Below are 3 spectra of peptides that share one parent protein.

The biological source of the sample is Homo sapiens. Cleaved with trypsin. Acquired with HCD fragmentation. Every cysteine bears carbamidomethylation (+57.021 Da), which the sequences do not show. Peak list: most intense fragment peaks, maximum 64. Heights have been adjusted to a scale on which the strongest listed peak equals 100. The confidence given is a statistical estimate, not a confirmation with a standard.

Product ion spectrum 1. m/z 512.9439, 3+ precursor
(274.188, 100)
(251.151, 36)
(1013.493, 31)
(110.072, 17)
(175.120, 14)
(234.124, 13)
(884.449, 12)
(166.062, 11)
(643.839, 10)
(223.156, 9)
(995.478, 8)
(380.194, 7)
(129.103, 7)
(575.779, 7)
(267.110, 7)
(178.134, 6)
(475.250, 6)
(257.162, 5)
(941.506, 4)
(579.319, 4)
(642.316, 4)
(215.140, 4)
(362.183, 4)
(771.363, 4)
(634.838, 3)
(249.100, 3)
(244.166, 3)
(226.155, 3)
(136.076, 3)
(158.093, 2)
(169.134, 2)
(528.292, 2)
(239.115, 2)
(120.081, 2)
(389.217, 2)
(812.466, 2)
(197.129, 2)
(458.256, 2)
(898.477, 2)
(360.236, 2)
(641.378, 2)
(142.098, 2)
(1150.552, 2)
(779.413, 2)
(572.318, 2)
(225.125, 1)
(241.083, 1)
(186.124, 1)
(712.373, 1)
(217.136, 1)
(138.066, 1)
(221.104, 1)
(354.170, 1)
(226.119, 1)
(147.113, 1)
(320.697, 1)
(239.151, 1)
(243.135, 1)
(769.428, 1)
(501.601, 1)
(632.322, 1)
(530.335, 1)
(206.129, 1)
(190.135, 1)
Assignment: LHELEEQLRDVR
How sure: 99%
Alternatives: none in contention
Interpreted peaks:
(274.188, 100) [y2]
(251.151, 36) [b2]
(1013.493, 31) [?]
(110.072, 17) [Imm-H]
(175.120, 14) [y1]
(234.124, 13) [?]
(884.449, 12) [?]
(166.062, 11) [?]
(643.839, 10) [y10 2+]
(223.156, 9) [a2]
(995.478, 8) [?]
(380.194, 7) [b3]
(129.103, 7) [?]
(575.779, 7) [?]
(267.110, 7) [int HE]
(178.134, 6) [?]
(475.250, 6) [y11 3+]
(257.162, 5) [y2-NH3]
(941.506, 4) [?]
(579.319, 4) [y9 2+]
(642.316, 4) [?]
(215.140, 4) [int EL-CO]
(362.183, 4) [b3-H2O]
(771.363, 4) [?]
(634.838, 3) [y10-H2O 2+]
(249.100, 3) [int HE-H2O]
(244.166, 3) [?]
(226.155, 3) [?]
(136.076, 3) [?]
(158.093, 2) [y1-NH3]
(169.134, 2) [?]
(528.292, 2) [y4-NH3]
(239.115, 2) [int HE-CO]
(120.081, 2) [?]
(389.217, 2) [y3]
(812.466, 2) [?]
(197.129, 2) [?]
(458.256, 2) [y7 2+]
(898.477, 2) [y7-NH3]
(360.236, 2) [?]
(641.378, 2) [y5-NH3]
(142.098, 2) [?]
(1150.552, 2) [?]
(779.413, 2) [?]
(572.318, 2) [?]
(225.125, 1) [int EL-H2O]
(241.083, 1) [?]
(186.124, 1) [?]
(712.373, 1) [y11 2+]
(217.136, 1) [?]
(138.066, 1) [?]
(221.104, 1) [?]
(354.170, 1) [?]
(226.119, 1) [?]
(147.113, 1) [?]
(320.697, 1) [y5-H2O 2+]
(239.151, 1) [?]
(243.135, 1) [int EL]
(769.428, 1) [y6-NH3]
(501.601, 1) [?]
(632.322, 1) [b10 2+]
(530.335, 1) [?]
(206.129, 1) [?]
(190.135, 1) [?]

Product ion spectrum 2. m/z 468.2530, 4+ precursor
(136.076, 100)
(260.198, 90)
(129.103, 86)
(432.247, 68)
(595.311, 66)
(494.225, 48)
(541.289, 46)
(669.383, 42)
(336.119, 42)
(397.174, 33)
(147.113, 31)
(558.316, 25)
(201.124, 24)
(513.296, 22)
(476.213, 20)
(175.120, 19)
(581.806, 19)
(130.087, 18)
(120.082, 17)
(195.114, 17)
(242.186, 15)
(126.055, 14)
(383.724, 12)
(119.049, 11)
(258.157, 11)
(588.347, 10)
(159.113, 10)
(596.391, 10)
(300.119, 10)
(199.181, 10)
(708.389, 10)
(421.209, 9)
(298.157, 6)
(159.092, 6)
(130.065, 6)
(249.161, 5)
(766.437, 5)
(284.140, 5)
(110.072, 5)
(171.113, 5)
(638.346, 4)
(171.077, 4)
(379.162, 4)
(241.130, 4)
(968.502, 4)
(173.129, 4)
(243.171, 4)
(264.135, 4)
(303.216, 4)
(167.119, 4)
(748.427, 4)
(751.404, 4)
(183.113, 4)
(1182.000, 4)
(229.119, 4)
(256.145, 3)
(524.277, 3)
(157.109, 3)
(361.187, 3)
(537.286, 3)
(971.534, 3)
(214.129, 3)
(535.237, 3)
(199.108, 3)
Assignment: RTPWKPPPSDLYGDLK
How sure: 99%
Alternatives: none in contention
Interpreted peaks:
(136.076, 100) [Imm-Y]
(260.198, 90) [y2]
(129.103, 86) [y1-H2O]
(432.247, 68) [y4]
(595.311, 66) [y5]
(494.225, 48) [int PPPSD]
(541.289, 46) [b4]
(669.383, 42) [b5]
(336.119, 42) [int YGD]
(397.174, 33) [int PPSD]
(147.113, 31) [y1]
(558.316, 25) [?]
(201.124, 24) [int DL-CO]
(513.296, 22) [a4]
(476.213, 20) [?]
(175.120, 19) [?]
(581.806, 19) [b10 2+]
(130.087, 18) [y1-NH3]
(120.082, 17) [?]
(195.114, 17) [int PP]
(242.186, 15) [y2-H2O]
(126.055, 14) [?]
(383.724, 12) [b6 2+]
(119.049, 11) [?]
(258.157, 11) [b2]
(588.347, 10) [?]
(159.113, 10) [?]
(596.391, 10) [?]
(300.119, 10) [int PSD]
(199.181, 10) [?]
(708.389, 10) [y6]
(421.209, 9) [?]
(298.157, 6) [y5 2+]
(159.092, 6) [Imm-W]
(130.065, 6) [?]
(249.161, 5) [?]
(766.437, 5) [b6]
(284.140, 5) [int PW]
(110.072, 5) [?]
(171.113, 5) [int TP-CO]
(638.346, 4) [b11 2+]
(171.077, 4) [?]
(379.162, 4) [?]
(241.130, 4) [b2-NH3]
(968.502, 4) [?]
(173.129, 4) [?]
(243.171, 4) [y2-NH3]
(264.135, 4) [?]
(303.216, 4) [?]
(167.119, 4) [int PP-CO]
(748.427, 4) [b6-H2O]
(751.404, 4) [?]
(183.113, 4) [?]
(1182.000, 4) [?]
(229.119, 4) [int DL]
(256.145, 3) [int PW-CO]
(524.277, 3) [?]
(157.109, 3) [?]
(361.187, 3) [?]
(537.286, 3) [?]
(971.534, 3) [?]
(214.129, 3) [?]
(535.237, 3) [?]
(199.108, 3) [int TP]

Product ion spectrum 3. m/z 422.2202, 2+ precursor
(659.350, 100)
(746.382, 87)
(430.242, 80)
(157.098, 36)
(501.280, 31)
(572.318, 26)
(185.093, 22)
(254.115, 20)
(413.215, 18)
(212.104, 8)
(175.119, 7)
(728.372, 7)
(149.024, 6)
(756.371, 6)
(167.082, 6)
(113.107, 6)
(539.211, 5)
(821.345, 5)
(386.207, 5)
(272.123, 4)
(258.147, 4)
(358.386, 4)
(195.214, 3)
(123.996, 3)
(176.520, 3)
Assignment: PSSAAPASR
How sure: 99%
Alternatives: none in contention
Interpreted peaks:
(659.350, 100) [y7]
(746.382, 87) [y8]
(430.242, 80) [y4]
(157.098, 36) [a2]
(501.280, 31) [y5]
(572.318, 26) [y6]
(185.093, 22) [b2]
(254.115, 20) [b3-H2O]
(413.215, 18) [precursor-H2O 2+]
(212.104, 8) [?]
(175.119, 7) [y1]
(728.372, 7) [y8-H2O]
(149.024, 6) [?]
(756.371, 6) [?]
(167.082, 6) [b2-H2O]
(113.107, 6) [?]
(539.211, 5) [?]
(821.345, 5) [?]
(386.207, 5) [?]
(272.123, 4) [b3]
(258.147, 4) [?]
(358.386, 4) [?]
(195.214, 3) [?]
(123.996, 3) [?]
(176.520, 3) [?]

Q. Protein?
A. Coiled-coil domain-containing protein 120 (CCDC120, Q96HB5).

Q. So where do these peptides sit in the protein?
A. LHELEEQLRDVR (157-168), RTPWKPPPSDLYGDLK (260-275), PSSAAPASR (423-431).

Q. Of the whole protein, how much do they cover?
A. The peptides include 37 of the 630 residues of the protein (6%).